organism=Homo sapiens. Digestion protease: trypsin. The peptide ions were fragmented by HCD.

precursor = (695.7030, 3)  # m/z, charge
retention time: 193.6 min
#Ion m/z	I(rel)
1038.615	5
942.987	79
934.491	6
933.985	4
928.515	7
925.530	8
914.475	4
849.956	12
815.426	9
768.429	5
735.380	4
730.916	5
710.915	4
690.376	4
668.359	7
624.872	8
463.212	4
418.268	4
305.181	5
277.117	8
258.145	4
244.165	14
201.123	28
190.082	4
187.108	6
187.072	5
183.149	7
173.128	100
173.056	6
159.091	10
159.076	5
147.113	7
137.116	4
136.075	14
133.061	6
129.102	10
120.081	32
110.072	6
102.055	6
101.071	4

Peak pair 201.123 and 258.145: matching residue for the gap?
For a gap of 57.022, the match is glycine (G), with residue mass 57.021.

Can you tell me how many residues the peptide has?
It has 19 residues.

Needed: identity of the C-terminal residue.
The residue is lysine (K).

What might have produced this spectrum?
SIGEYDVLRGIFTSEIGTK (0.99)

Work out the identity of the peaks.
173.128 -> a2, 942.987 -> y17(2+), 120.081 -> immonium F, 201.123 -> b2, 136.075 -> immonium Y, 849.956 -> y15(2+), 129.102 -> y1-H2O, 147.113 -> y1, 102.055 -> immonium E, 934.491 -> y17-H2O(2+) 13C, 768.429 -> y14(2+), 305.181 -> y3, 159.076 -> GT internal, 187.072 -> GE internal, 710.915 -> y13(2+), 258.145 -> b3, 933.985 -> y17-H2O(2+), 418.268 -> y4, 914.475 -> y16(2+), 735.380 -> y7

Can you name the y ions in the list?
y1, y3, y4, y7, y13, y14, y15, y16 and y17.

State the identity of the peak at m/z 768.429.
m/z 768.429 is assigned as y14(2+), that is, the last 14 residues (DVLRGIFTSEIGTK), charge 2+.